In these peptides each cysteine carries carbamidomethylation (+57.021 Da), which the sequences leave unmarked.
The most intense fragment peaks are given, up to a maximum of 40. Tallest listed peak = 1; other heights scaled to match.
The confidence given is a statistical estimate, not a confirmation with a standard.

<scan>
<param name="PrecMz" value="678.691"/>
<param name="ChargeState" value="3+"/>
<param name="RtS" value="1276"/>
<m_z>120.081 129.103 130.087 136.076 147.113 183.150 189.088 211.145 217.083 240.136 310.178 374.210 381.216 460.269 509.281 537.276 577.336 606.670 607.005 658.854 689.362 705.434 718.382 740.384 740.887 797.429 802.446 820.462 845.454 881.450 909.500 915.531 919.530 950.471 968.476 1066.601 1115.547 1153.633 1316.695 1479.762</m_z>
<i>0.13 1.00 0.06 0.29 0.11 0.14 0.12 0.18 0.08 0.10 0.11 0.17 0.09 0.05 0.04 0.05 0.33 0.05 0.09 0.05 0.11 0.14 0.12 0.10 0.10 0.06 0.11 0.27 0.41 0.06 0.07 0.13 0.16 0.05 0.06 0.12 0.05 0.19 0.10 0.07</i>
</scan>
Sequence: SEKPLYYSFVDKPVAYK
Match confidence: 0.99
Formula: C98H144N20O27
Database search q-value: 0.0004
Source protein: TATA box-binding protein-associated factor RNA polymerase I subunit B (TAF1B, Q53T94)
Protein positions: 429-445
Taxon: Homo sapiens
Measured neutral mass: 2033.051 Da
Order not fixed by the main ion series: S1-E2, P4-L5, P13-V14
Marked peaks:
- 120.081: imm. F
- 129.103: y1-H2O
- 130.087: y1-NH3
- 136.076: imm. Y
- 147.113: y1
- 183.150: int. PL-CO
- 189.088: a2
- 211.145: int. PL
- 217.083: b2
- 310.178: y2
- 374.210: int. PLY
- 381.216: y3
- 460.269: y8 2+
- 537.276: int. PLYY
- 577.336: y5
- 606.670: y15 3+
- 607.005: y15 3+ 13C
- 658.854: y11 2+
- 705.434: y6
- 718.382: b6
- 740.384: y12 2+
- 740.887: y12 2+ 13C
- 802.446: y7-H2O
- 820.462: y7
- 845.454: y14 2+
- 881.450: b7
- 909.500: y15 2+
- 919.530: y8
- 950.471: b8-H2O
- 968.476: b8
- 1066.601: y9
- 1115.547: b9
- 1153.633: y10
- 1316.695: y11
- 1479.762: y12

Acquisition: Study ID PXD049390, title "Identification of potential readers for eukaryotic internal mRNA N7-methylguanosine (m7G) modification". The sample was obtained from Homo sapiens. Experimental condition: strain: HepG2; material: cell lysate; extract: biotinylated RNA probe streptavidin pull-down; fraction: gel band 05. The proteins underwent trypsin digestion. The instrument used was Orbitrap Fusion Lumos.